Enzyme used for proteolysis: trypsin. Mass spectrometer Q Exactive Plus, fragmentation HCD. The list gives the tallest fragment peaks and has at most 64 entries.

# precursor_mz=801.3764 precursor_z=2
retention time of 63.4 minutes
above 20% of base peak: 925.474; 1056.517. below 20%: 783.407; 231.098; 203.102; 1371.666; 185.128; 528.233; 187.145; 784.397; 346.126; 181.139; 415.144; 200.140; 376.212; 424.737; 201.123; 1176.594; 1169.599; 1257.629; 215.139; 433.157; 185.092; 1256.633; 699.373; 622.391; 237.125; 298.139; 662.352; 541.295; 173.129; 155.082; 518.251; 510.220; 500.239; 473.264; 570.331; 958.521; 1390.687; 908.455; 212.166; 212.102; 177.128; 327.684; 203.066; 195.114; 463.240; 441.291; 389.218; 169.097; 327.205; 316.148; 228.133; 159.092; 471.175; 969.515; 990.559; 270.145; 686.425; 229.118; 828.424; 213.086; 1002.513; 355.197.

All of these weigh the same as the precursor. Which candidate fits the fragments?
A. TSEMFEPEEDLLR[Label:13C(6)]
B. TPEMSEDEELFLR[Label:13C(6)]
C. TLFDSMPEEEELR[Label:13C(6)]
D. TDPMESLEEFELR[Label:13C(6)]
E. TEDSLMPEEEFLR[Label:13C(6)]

E (TEDSLMPEEEFLR[Label:13C(6)]). Match counts for b and y ions: 1 for A, 3 for B, 2 for C, 4 for D and 14 for E.

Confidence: 99%
Assigned peaks: 173.129 is SL-CO internal; 181.139 is y1; 201.123 is SL internal; 203.066 is DS internal; 203.102 is a2; 213.086 is b2-H2O; 231.098 is b2; 298.139 is DSL-H2O internal; 316.148 is DSL internal; 346.126 is b3; 415.144 is b4-H2O; 433.157 is b4; 441.291 is y3; 463.240 is y7^2; 528.233 is b5-H2O; 570.331 is y4; 699.373 is y5; 828.424 is y6; 908.455 is y7-NH3; 925.474 is y7; 1056.517 is y8; 1169.599 is y9; 1256.633 is y10; 1257.629 is y10 13C; 1371.666 is y11